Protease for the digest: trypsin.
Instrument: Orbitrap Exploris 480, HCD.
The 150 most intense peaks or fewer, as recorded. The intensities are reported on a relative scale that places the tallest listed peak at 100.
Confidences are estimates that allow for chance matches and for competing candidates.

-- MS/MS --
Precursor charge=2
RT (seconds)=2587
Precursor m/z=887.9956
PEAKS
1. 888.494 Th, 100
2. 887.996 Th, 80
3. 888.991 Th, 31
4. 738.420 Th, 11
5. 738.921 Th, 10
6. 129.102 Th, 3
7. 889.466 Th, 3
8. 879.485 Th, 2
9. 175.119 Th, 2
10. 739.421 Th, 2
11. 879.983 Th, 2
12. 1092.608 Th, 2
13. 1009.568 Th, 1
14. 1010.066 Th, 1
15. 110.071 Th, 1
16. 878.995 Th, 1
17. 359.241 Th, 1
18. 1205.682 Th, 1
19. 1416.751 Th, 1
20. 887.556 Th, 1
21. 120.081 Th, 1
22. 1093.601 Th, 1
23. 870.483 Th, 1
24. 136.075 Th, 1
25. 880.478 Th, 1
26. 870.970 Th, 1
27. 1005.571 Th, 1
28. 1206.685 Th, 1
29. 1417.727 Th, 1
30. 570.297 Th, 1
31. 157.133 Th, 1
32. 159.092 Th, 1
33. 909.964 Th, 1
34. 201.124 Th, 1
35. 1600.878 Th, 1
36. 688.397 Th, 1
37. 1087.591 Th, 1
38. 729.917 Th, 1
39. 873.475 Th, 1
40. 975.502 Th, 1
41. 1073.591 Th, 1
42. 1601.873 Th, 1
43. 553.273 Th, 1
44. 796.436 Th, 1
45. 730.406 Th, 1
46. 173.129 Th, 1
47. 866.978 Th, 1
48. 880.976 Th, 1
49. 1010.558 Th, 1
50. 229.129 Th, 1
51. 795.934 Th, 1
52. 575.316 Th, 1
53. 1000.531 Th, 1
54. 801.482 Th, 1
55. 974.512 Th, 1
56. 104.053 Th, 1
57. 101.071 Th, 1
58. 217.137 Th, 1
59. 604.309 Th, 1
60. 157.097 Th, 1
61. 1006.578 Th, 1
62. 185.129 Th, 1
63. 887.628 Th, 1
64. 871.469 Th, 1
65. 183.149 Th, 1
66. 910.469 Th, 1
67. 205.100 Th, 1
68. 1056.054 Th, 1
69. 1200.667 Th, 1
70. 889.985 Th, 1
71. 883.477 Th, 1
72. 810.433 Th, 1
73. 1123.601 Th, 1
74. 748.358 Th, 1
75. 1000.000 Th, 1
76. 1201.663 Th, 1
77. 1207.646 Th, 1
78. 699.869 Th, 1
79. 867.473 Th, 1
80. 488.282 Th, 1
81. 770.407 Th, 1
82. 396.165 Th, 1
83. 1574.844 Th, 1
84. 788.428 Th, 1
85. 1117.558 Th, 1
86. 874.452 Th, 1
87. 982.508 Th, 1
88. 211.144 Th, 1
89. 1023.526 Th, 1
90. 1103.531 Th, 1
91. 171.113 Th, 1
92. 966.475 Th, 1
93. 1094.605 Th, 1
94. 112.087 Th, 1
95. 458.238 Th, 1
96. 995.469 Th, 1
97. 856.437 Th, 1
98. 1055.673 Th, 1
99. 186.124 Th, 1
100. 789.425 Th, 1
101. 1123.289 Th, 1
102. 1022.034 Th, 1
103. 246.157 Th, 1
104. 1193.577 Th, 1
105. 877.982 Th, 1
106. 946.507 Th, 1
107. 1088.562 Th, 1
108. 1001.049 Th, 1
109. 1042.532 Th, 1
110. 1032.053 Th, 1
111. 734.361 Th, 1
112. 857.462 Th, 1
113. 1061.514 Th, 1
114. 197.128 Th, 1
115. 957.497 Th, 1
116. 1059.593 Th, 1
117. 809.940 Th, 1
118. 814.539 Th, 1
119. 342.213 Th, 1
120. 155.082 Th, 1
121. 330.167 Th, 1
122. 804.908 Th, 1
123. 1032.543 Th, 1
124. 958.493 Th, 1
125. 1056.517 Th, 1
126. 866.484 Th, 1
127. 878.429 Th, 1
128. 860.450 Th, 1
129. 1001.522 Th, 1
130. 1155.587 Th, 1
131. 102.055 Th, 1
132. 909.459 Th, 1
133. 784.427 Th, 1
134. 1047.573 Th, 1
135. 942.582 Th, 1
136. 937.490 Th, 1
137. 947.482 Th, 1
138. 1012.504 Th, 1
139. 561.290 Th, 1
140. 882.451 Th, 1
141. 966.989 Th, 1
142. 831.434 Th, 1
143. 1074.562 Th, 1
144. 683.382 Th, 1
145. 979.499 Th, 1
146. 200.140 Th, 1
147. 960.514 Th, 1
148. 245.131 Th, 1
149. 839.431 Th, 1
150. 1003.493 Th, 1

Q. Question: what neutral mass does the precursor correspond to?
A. Neutral mass: 1773.977 Da; formula: (m/z − 1.00728) × 2.

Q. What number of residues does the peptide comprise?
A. Number of residues: 16.

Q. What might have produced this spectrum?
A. ALDNRLSGFILSEIAR [firm]

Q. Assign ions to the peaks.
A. 102.055 [imm E], 112.087 [imm R-NH3], 120.081 [imm F], 157.133 [a2+], 173.129 [LS-CO internal], 175.119 [y1+], 185.129 [b2+], 201.124 [LS internal], 229.129 [y2-NH3+], 246.157 [y2+], 330.167 [LSE internal], 342.213 [y3-NH3+], 359.241 [y3+], 488.282 [y4+], 553.273 [b5-NH3+], 570.297 [b5+], 575.316 [y5+], 683.382 [b6+], 688.397 [y6+], 699.869 [b13-H2O++], 729.917 [y13-NH3++], 738.420 [y13++], 738.921 [y13++ isotope], 739.421 [y13++ 2nd isotope], 770.407 [b7+], 795.934 [y14++], 796.436 [y14++ isotope], 801.482 [y7+], 878.995 [prec-H2O++], 879.485 [prec-NH3++], 879.983 [prec-NH3++ isotope], 880.478 [prec-NH3++ 2nd isotope], 880.976 [prec-NH3++ 3rd isotope], 887.996 [prec++], 888.494 [prec++ isotope], 888.991 [prec++ 2nd isotope], 946.507 [a9+], 974.512 [b9+], 1005.571 [y9+], 1006.578 [y9+ isotope], 1059.593 [a10+], 1087.591 [b10+], 1092.608 [y10+], 1200.667 [b11+], 1201.663 [b11+ isotope], 1205.682 [y11+], 1206.685 [y11+ isotope], 1416.751 [b13+], 1600.878 [b15+], 1601.873 [b15+ isotope]

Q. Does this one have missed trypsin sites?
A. 1 in total, after R5.

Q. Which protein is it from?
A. Peptidase M42 family protein (Amuc_0537, B2UP05), residues 178 to 193.